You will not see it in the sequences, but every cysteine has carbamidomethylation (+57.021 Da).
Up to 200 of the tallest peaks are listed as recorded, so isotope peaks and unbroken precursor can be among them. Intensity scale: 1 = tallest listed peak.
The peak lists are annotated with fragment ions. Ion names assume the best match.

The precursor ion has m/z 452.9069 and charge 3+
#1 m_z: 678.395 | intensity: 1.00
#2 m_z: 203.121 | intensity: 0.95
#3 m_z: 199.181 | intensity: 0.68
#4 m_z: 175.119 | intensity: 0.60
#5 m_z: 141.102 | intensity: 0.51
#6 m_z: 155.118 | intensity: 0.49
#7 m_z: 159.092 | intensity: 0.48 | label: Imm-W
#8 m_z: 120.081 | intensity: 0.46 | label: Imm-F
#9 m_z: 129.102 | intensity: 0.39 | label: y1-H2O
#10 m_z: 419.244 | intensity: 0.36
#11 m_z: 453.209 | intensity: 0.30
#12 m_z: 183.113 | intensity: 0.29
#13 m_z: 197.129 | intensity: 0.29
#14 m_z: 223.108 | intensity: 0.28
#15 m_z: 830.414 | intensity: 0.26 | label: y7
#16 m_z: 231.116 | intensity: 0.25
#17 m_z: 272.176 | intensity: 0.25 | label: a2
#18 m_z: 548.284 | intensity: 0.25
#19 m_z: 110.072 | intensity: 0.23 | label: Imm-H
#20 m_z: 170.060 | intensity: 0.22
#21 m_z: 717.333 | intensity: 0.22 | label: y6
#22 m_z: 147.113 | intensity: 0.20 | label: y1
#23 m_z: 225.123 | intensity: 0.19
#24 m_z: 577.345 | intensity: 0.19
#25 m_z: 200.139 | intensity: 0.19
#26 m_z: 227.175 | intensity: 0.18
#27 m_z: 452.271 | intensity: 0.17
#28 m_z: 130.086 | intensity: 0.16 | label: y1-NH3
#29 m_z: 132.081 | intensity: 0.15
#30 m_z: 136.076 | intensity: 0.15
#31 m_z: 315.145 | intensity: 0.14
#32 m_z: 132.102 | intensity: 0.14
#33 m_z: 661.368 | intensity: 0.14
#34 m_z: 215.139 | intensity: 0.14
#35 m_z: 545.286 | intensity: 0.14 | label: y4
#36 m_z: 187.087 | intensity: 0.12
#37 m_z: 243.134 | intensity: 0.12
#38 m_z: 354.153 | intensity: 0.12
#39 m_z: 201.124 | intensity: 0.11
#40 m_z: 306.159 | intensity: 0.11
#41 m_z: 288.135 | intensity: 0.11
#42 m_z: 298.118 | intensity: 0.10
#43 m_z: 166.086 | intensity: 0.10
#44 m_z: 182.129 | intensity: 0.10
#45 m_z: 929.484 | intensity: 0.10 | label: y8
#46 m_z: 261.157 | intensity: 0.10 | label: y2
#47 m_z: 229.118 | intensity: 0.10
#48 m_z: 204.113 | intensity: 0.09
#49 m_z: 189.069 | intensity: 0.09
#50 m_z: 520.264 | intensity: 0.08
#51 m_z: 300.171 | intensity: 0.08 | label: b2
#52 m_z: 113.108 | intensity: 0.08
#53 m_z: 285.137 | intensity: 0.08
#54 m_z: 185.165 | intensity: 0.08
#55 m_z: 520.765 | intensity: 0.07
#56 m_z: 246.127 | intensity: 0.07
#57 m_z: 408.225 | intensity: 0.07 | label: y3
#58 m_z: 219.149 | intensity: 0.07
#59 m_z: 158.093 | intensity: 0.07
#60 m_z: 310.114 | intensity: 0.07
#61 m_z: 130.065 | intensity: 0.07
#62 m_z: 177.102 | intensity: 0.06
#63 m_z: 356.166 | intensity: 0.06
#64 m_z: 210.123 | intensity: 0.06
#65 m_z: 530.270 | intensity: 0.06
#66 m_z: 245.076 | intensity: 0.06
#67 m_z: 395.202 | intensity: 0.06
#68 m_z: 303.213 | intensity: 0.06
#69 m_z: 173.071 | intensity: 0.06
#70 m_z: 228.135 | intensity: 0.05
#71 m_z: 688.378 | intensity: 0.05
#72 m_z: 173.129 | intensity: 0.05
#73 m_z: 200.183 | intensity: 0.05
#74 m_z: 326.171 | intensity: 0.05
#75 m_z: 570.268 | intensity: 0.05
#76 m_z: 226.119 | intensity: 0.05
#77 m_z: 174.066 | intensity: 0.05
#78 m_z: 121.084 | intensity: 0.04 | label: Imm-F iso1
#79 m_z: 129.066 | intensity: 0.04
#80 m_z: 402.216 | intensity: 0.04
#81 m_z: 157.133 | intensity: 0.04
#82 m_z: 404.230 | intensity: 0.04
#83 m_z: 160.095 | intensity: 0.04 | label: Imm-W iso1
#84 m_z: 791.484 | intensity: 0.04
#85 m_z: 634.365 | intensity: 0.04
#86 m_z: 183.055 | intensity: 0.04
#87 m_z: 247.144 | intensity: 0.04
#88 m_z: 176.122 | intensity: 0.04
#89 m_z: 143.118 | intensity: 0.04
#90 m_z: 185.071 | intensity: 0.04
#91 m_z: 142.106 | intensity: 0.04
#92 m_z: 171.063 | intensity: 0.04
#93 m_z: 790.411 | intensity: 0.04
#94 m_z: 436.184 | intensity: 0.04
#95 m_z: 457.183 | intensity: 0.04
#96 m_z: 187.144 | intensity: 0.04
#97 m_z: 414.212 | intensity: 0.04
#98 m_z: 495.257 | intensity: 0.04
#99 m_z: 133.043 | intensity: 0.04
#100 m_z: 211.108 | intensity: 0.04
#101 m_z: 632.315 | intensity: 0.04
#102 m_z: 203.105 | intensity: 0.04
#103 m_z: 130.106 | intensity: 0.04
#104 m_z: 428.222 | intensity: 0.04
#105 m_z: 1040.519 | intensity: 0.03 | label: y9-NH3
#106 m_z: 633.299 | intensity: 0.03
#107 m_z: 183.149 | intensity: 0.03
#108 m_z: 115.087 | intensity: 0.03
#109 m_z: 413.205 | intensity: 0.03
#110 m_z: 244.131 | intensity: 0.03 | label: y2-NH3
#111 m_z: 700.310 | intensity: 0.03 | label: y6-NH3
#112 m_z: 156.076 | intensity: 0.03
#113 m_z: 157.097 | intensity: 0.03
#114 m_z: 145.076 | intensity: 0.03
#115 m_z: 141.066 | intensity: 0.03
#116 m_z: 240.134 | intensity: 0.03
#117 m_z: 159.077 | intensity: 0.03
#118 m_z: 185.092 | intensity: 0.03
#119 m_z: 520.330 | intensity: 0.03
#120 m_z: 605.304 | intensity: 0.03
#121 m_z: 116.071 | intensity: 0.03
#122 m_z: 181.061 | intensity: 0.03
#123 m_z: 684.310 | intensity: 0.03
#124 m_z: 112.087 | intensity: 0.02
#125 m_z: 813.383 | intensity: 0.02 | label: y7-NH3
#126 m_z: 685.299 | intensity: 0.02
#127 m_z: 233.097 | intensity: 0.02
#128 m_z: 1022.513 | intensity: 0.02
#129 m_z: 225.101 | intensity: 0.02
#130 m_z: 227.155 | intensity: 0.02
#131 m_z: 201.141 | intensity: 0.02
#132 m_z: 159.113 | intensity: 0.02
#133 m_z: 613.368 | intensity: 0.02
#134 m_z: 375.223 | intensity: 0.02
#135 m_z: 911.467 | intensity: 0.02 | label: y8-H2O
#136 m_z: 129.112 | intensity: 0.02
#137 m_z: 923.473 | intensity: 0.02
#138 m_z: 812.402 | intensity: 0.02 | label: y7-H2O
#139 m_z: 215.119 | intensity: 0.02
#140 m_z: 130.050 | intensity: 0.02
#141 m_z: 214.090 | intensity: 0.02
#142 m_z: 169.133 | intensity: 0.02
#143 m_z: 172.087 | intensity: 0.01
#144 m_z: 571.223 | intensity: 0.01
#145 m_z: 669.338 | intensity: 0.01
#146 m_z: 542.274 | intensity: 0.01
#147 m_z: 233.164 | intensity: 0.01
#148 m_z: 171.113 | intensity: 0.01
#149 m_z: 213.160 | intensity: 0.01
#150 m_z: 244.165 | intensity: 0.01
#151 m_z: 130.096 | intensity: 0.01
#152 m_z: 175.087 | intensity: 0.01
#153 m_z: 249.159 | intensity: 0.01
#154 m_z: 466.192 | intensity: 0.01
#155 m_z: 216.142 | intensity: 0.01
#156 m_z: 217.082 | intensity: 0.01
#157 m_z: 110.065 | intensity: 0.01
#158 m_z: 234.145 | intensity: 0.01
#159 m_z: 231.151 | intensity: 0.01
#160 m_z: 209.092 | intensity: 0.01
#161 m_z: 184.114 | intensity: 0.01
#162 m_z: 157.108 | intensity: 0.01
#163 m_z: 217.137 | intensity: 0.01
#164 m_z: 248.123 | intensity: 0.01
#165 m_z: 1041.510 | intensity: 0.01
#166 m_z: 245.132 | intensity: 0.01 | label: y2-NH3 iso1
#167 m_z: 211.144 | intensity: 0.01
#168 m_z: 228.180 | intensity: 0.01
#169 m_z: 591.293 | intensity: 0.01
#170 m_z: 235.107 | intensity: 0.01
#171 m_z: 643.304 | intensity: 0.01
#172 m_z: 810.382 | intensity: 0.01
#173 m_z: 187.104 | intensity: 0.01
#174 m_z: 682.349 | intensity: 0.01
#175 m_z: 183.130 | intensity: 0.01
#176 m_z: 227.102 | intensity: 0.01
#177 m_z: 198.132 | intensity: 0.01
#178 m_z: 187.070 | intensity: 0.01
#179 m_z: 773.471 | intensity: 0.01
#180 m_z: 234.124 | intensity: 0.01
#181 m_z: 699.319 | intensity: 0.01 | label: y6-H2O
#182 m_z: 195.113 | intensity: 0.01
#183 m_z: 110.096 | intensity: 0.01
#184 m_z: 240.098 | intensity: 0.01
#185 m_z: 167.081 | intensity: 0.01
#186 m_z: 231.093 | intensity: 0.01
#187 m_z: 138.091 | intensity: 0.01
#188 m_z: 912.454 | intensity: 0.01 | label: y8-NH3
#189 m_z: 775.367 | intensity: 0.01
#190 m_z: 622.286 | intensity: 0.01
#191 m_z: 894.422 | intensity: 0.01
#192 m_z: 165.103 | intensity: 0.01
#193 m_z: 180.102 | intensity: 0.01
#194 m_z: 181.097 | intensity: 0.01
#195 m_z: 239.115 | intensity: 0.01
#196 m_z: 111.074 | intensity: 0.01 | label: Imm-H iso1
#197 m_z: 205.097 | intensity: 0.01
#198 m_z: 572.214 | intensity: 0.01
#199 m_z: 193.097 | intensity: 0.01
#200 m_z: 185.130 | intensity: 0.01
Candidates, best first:
1) IWQVLGDHFNK: very high
Mods: none
Molecular formula: C64H93N17O16
Share of listed intensity explained: 20%
Order not fixed by the main ion series: I1-W2, G6-D7

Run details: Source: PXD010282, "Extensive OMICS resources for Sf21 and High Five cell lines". The study covers Spodoptera frugiperda and Trichoplusia ni. The sample: strain: Sf21; material: cells; extract: tryptic peptides, high pH reversed-phase prefractionated; method: MaxQuant Andromeda peak list, HCD FTMS. Digestion enzyme: trypsin. The software merged each recognised isotope cluster into one peak at charge 1.